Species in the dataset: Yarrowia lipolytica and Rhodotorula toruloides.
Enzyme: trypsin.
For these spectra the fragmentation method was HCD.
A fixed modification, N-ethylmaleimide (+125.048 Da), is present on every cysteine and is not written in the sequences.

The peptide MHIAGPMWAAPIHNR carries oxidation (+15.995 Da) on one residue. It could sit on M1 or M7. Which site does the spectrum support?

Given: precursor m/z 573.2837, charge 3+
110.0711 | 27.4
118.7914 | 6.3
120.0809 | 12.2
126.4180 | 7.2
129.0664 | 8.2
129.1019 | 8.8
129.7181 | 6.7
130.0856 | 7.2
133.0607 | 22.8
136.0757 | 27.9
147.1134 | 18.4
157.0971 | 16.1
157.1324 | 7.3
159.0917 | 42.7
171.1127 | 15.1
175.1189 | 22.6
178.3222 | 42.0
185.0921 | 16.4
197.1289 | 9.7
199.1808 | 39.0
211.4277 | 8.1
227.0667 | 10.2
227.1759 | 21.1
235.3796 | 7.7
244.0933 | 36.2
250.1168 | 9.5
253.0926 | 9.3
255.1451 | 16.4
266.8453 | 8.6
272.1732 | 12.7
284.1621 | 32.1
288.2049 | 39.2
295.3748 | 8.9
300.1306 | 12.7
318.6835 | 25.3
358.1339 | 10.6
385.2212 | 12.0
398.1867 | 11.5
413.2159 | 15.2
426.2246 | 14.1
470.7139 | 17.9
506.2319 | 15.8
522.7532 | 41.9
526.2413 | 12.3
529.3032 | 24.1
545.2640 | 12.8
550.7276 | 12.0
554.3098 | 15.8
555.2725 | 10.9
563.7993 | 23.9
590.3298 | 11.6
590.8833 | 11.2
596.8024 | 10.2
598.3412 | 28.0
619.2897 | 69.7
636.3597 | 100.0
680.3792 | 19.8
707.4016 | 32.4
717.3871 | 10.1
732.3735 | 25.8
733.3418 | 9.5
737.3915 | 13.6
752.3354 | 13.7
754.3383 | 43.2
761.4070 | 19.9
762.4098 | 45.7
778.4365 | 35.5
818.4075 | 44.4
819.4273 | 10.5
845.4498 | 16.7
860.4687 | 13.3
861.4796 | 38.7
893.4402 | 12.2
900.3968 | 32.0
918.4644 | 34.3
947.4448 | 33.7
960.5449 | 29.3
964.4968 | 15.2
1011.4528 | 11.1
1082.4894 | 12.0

b3+ at 398.1867, b5+ at 526.2413 and y10++ at 596.8024 will fit M1 but will not fit M7. Assigned site M1: M[+15.9949]HIAGPMWAAPIHNR.

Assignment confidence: near certain, 99%
Interpreted peaks: y1+ 175.1189 | y3+ 426.2246 | y5+ 636.3597 | y5++ 318.6835 | y6+ 707.4016 | y7+ 778.4365 | y8+ 964.4968 | y10++ 596.8024 | y13++ 717.3871 | b3+ 398.1867 | b5+ 526.2413 | b7+ 754.3383 | b8++ 470.7139 | b9+ 1011.4528 | b9++ 506.2319 | b10+ 1082.4894 | y7-NH3+ 761.4070 | H immonium 110.0711 | W immonium 159.0917